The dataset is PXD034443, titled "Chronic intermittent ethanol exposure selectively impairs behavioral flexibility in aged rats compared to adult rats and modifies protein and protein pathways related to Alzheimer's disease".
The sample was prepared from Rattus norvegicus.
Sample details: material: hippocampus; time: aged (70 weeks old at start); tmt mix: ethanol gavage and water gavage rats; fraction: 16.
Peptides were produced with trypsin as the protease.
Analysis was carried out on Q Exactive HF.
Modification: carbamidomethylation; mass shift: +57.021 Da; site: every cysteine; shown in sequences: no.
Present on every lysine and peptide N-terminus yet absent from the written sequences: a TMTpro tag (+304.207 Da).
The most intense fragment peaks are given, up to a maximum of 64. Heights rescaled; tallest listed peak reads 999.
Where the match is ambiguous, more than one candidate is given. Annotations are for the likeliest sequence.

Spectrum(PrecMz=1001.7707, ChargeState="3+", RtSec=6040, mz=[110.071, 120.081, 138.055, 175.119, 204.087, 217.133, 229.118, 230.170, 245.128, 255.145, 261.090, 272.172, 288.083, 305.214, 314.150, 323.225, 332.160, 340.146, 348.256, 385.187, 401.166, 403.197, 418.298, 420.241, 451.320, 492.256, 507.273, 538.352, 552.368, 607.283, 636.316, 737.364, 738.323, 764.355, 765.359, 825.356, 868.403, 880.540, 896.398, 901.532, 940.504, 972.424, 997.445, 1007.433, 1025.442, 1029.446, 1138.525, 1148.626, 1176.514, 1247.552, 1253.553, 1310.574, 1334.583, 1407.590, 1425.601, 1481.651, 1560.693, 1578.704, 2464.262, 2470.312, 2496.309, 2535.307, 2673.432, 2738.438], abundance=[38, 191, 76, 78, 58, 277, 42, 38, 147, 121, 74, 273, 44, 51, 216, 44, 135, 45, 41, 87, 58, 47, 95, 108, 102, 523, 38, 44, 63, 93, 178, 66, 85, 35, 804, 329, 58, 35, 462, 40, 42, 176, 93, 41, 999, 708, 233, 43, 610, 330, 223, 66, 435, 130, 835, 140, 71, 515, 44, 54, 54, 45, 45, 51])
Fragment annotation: 120.081 (imm(F)), 175.119 (y(1)+), 217.133 (internal-PF-CO), 229.118 (internal-ID), 245.128 (internal-PF), 255.145 (y(2)-NH3+), 261.090 (internal-EM), 272.172 (y(2)+), 288.083 (internal-DGD), 305.214 (cleaved tag), 314.150 (internal-PFS-H2O), 332.160 (internal-PFS), 401.166 (internal-IDGD), 403.197 (internal-PFSA), 420.241 (b(1)+), 492.256 (y(4)+), 507.273 (b(2)+), 607.283 (y(5)+), 636.316 (b(3)+), 737.364 (a(4)+), 738.323 (y(6)+), 765.359 (b(4)+), 825.356 (y(7)+), 868.403 (a(5)+), 896.398 (b(5)+), 972.424 (y(8)+), 997.445 (a(6)+), 1007.433 (b(6)-H2O+), 1025.442 (b(6)+), 1029.446 (y(9)+), 1138.525 (b(7)+), 1176.514 (y(10)+), 1247.552 (y(11)+), 1253.553 (b(8)+), 1310.574 (b(9)+), 1334.583 (y(12)+), 1407.590 (b(10)-H2O+), 1425.601 (b(10)+), 1481.651 (y(13)+), 1560.693 (y(14)-H2O+), 1578.704 (y(14)+)
Peptide call: DSEEMEIDGDPFSAFGFSMN(+0.98)GYPR [firm, 99%]
Explained intensity: 89%
Bond coverage: 22 of 23
Protein match: DnaJ (Hsp40) homolog, subfamily B, member 4 (Dnajb4, A0A9K3Y755)
Location: 121-144
Organism: Rattus norvegicus
Stretches of unproven order: G21-Y22